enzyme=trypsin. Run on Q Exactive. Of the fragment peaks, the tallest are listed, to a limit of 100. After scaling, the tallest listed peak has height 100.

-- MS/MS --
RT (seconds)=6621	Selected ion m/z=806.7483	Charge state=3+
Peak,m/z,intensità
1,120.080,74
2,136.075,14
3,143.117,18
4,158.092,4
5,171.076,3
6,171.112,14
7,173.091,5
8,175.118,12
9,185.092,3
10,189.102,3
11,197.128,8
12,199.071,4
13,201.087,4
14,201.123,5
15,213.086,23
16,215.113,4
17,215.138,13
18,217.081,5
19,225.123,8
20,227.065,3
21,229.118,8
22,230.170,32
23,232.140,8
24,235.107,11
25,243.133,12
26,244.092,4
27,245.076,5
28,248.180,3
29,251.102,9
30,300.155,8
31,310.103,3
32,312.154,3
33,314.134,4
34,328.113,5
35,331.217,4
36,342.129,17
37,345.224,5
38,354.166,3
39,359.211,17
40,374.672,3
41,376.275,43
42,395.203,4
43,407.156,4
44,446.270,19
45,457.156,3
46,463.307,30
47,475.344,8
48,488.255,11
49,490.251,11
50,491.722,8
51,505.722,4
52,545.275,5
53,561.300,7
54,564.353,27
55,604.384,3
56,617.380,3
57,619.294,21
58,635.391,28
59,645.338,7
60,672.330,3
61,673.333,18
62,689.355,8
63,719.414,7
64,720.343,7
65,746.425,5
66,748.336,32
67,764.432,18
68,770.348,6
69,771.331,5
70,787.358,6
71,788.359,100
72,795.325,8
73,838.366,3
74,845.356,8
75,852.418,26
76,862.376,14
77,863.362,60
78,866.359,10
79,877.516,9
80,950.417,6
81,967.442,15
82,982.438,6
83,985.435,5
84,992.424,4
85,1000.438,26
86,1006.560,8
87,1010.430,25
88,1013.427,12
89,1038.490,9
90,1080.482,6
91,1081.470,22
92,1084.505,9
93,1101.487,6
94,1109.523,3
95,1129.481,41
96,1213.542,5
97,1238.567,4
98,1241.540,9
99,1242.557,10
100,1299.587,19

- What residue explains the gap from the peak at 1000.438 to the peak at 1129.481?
  The match is glutamate (E): gap 129.043, residue mass 129.043.

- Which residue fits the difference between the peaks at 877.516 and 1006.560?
  Difference 129.044, in line with glutamate (E) (residue mass 129.043).

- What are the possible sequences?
  [+229.1629]-EEGQDPDEIGIELEATSK[+229.1629] [99%]

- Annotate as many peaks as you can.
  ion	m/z
y1	376.275
y2	463.307
y3	564.353
y4	635.391
y5	764.432
y6	877.516
y7	1006.560
b1	359.211
b2	488.255
b3	545.275
b4	673.333
b5	788.359
b7	1000.438
b8	1129.481
b9	1242.557
b10	1299.587
y4-18	617.380
y5-18	746.425
b5-18	770.348
b5-17	771.331
a1	331.217
a4	645.338
a8	1101.487
int. EIG	300.155
int. DPD	328.113
int. PDE	342.129
int. DPDE	457.156
tag ion	230.170

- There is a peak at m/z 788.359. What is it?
  m/z 788.359 = b5; the first 5 residues (EEGQD), charge 1+.